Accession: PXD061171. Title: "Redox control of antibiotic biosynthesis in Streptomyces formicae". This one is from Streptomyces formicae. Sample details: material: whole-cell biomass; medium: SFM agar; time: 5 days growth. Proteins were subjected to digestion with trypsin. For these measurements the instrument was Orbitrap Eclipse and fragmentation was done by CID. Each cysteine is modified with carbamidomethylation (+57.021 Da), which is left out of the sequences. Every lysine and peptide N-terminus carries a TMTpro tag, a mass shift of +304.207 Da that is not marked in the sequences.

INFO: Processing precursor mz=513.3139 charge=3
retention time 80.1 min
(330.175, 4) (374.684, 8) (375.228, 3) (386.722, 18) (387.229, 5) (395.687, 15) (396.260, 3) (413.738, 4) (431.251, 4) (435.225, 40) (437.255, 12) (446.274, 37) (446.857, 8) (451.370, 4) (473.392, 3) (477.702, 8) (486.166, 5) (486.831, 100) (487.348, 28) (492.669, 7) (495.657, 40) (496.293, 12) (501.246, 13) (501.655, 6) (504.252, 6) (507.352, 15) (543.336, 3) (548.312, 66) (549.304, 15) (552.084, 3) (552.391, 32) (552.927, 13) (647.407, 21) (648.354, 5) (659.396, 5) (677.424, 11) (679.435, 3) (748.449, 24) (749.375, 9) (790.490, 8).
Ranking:
  LGTTITVIPYR - confident, 99%
Modified residues: only the fixed ones | Formula: C65[13C]7H121N15[15N]2O19 | Theoretical neutral mass: 1536.9200 Da | Intensity explained: 29% | Backbone bonds with an ion: 5 of 10 | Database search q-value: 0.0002 | Measured neutral mass: 1536.920 Da | Order not fixed by the main ion series: L1-T4, P9-R11
Fragment assignments: 431.251 is y7(2+); 435.225 is y3; 548.312 is y4; 647.407 is y5; 659.396 is b4-H2O; 677.424 is b4; 748.449 is y6; 790.490 is b5